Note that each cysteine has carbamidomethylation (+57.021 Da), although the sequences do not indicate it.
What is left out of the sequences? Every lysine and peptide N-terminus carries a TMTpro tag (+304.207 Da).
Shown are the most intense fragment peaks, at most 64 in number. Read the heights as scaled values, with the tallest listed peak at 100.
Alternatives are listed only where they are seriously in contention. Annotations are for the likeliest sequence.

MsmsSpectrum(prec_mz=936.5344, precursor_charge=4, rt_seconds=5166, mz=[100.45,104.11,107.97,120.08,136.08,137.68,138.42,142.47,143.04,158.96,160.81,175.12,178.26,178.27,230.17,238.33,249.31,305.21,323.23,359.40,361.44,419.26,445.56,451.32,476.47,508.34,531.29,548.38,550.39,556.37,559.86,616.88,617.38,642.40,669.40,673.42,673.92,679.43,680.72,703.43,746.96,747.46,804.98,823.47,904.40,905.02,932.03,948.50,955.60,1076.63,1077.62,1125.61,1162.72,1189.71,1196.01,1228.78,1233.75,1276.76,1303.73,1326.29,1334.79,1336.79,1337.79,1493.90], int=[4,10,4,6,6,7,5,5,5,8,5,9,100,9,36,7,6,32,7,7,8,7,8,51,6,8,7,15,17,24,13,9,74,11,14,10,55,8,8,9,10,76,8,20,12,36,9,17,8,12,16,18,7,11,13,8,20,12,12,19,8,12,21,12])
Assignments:
747.46	y8++
617.38	b6++
673.92	b7++
451.32	y1
305.21	tag ion
556.37	y4++
823.47	b10++
1233.75	b6
1125.61	b16++
550.39	y2
669.40	b4-NH3
559.86	b5++
1493.90	y8
642.40	y6++
932.03	p-H2O++++
804.98	y9++
679.43	y3
419.26	b1
120.08	immonium F
First choice: NGPLKDIPSDAFTGLDPLGDKEVK (probable, 90%)
Mods: only the fixed ones
Molecular formula: C144[13C]28H280N32[15N]8O50
Calculated mass: 3742.1299 Da
Share of listed intensity explained: 46%
Species: Mus musculus
Precursor neutral mass: 3742.108 Da

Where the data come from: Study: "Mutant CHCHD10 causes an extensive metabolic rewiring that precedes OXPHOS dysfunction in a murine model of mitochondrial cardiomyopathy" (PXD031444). Organism(s): Mus musculus. Sample conditions: material: heart. Proteolysis was carried out with trypsin. Instrument: Orbitrap Fusion Lumos; fragmentation: HCD.